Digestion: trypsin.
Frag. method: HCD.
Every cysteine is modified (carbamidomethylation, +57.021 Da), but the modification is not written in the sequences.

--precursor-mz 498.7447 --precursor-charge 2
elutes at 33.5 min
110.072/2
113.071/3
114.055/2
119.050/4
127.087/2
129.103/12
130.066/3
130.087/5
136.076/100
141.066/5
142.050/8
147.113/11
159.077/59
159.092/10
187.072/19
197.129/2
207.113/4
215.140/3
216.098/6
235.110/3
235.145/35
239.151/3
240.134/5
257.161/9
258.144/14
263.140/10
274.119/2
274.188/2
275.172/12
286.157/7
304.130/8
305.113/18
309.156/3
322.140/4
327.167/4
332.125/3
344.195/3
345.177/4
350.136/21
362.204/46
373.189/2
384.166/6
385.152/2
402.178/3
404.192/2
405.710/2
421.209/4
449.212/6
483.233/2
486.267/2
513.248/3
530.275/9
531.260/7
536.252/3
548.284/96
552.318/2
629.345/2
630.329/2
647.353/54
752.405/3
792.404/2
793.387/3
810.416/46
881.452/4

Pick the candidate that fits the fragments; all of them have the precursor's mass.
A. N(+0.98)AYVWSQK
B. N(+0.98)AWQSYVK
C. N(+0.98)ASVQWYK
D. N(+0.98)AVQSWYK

Option A: N(+0.98)AYVWSQK. Looking at matched b and y ions, we get 10 for A, 5 for B, 5 for C and 5 for D.

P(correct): 99%
Peaks accounted for: [(136.076, "immonium Y"), (548.284, "y4"), (159.077, "a2"), (647.353, "y5"), (810.416, "y6"), (362.204, "y3"), (235.145, "internal YV-CO"), (350.136, "b3"), (187.072, "b2"), (258.144, "y2-NH3"), (275.172, "y2"), (129.103, "y1-H2O"), (147.113, "y1"), (263.140, "internal YV"), (159.092, "immonium W"), (257.161, "y2-H2O"), (530.275, "y4-H2O"), (531.260, "y4-NH3"), (286.157, "internal VW"), (216.098, "internal SQ"), (384.166, "internal WSQ-H2O"), (130.087, "y1-NH3"), (207.113, "internal AY-CO"), (881.452, "y7"), (322.140, "a3"), (345.177, "y3-NH3"), (402.178, "internal WSQ"), (235.110, "internal AY"), (536.252, "internal YVWS"), (344.195, "y3-H2O"), (332.125, "b3-H2O"), (793.387, "y6-NH3"), (630.329, "y5-NH3"), (373.189, "internal VWS"), (274.119, "internal WS"), (405.710, "y6++"), (629.345, "y5-H2O"), (792.404, "y6-H2O")]